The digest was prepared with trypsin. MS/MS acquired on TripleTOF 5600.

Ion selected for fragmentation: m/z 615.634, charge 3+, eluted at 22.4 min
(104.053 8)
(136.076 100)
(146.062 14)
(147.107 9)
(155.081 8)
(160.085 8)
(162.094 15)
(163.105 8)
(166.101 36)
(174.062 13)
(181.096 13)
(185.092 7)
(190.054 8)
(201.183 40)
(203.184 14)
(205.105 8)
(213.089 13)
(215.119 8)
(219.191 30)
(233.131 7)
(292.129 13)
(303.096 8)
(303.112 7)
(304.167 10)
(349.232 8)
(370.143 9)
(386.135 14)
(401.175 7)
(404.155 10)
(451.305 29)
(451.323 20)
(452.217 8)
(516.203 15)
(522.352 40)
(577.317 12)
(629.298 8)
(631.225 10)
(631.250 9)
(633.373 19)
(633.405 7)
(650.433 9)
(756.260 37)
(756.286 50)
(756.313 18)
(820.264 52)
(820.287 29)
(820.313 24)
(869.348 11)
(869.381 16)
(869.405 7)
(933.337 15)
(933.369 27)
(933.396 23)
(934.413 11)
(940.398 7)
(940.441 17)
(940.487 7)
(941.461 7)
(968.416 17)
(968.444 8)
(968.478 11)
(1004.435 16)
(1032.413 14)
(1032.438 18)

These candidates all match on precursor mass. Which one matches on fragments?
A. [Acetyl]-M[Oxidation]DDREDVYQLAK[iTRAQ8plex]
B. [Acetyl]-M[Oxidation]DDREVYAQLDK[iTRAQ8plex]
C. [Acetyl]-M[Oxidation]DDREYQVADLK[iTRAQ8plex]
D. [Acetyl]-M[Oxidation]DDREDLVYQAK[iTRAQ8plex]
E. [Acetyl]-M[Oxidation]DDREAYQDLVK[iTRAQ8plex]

D = [Acetyl]-M[Oxidation]DDREDLVYQAK[iTRAQ8plex]. Matches (b and y ions) = 4 for A, 2 for B, 2 for C, 6 for D and 2 for E.

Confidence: 0.99
Peak annotations: y1 = 451.323 | y2 = 522.352 | b1 = 190.054 | b6 = 820.287 | b7 = 933.369 | b8 = 1032.438 | b6-CH4SO = 756.286 | b8-CH4SO = 968.444 | M immonium = 104.053 | Y immonium = 136.076